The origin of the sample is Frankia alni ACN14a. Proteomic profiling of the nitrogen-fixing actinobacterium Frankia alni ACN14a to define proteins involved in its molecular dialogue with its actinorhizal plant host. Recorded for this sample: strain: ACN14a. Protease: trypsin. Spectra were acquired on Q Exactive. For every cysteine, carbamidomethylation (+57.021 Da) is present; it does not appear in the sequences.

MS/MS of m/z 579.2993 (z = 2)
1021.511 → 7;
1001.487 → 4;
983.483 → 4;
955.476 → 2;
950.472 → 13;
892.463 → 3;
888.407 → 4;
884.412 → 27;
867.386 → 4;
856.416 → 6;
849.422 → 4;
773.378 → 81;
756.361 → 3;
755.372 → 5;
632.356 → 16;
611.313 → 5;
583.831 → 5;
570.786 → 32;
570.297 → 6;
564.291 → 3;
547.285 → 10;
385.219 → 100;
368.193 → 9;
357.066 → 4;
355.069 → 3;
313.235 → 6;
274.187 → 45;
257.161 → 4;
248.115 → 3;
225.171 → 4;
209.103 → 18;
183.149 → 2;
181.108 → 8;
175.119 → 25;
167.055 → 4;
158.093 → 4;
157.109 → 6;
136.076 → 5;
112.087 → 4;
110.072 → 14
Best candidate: RIDPESGEVR (0.99)
PTMs: none | Chemical formula: C47H80N16O18 | Calculated mass: 1156.5836 Da | Precursor mass error: +0.3 ppm | Share of listed intensity explained: 75% | Cleavages seen: 7 of 9 | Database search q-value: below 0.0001 | Neutral mass: 1156.584 Da | Order not fixed by the main ion series: P4-E5, S6-G7
What each peak is: 112.087 immonium R-NH3; 157.109 y1-H2O; 158.093 y1-NH3; 175.119 y1; 257.161 y2-NH3; 274.187 y2; 368.193 b3-NH3; 385.219 b3; 547.285 y5; 570.297 precursor-H2O^2; 570.786 precursor-NH3^2; 611.313 b5; 755.372 b7; 773.378 y7; 856.416 a8; 867.386 b8-NH3; 884.412 b8; 888.407 y8; 983.483 b9; 1001.487 y9
Looks chimeric with: HATGVENFQR [z=2] - 209.103 b2; 564.291 y4; 849.422 y7; 950.472 y8; 1021.511 y9